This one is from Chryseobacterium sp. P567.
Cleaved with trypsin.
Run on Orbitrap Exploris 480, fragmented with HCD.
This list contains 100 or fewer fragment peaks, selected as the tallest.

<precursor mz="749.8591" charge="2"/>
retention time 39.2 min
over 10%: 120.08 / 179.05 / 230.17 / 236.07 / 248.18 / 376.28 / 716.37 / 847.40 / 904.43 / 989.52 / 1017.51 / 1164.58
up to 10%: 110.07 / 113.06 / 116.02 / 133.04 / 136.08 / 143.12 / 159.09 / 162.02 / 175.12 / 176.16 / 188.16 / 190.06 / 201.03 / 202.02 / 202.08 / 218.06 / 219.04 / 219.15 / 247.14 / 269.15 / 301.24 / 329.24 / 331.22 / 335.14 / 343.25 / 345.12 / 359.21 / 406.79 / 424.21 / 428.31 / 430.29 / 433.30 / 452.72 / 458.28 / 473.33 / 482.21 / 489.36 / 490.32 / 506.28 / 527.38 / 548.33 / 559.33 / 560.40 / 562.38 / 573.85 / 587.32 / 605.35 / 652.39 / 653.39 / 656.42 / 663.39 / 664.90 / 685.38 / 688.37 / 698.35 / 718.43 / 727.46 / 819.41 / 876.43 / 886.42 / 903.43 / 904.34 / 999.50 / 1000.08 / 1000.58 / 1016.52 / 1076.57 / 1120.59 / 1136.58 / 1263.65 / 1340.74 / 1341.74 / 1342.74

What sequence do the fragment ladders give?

Taking the precursor at m/z 749.8591 with its charge of 2+, we get a neutral mass of 1497.704 Da.

y series (read from the C-terminus; start 19.018, water plus a proton):
y1 179.05: +160.03 = C(+57.02)
y2 236.07: +57.02 = G
y3 335.14: +99.07 = V
y4 482.21: +147.07 = F
Beyond the last y ion, up to the whole peptide (MH+): 1016.50 = unidentified residues

b ions: N-terminus first, starting mass one proton (1.007):
b1 359.21: +358.20 = E with the terminal +229.16
b2 458.28: +99.07 = V
b3 587.32: +129.04 = E
b4 716.37: +129.05 = E
b5 847.40: +131.03 = M
b6 904.43: +57.03 = G
b7 1017.51: +113.08 = L/I
b8 1164.58: +147.07 = F
b9 1263.65: +99.07 = V
From the last b ion to the whole peptide (MH+, less water): 217.05 = tentatively C(+57.02) + G, order unknown

The peptide in the match is [TMT6plex]-EVEEMGIFVGC[Carbamidomethyl], at 1497.705 Da by calculation. The ladders do not distinguish L from I.

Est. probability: 99%
Fragment matches:
- y(1), 179.05
- y(2), 236.07
- y(3), 335.14
- y(4), 482.21
- b(1), 359.21
- b(2), 458.28
- b(3), 587.32
- b(4), 716.37
- b(5), 847.40
- b(6), 904.43
- b(7), 1017.51
- b(8), 1164.58
- b(9), 1263.65
- y(2)-H2O, 218.06
- b(4)-H2O, 698.35
- b(6)-H2O, 886.42
- b(7)-H2O, 999.50
- a(1), 331.22
- a(2), 430.29
- a(3), 559.33
- a(4), 688.37
- a(5), 819.41
- a(6), 876.43
- a(7), 989.52
- a(8), 1136.58
- int FV-CO, 219.15
- int FV, 247.14
- imm(F), 120.08
- imm(C(cam)), 133.04
- whole tag, 230.17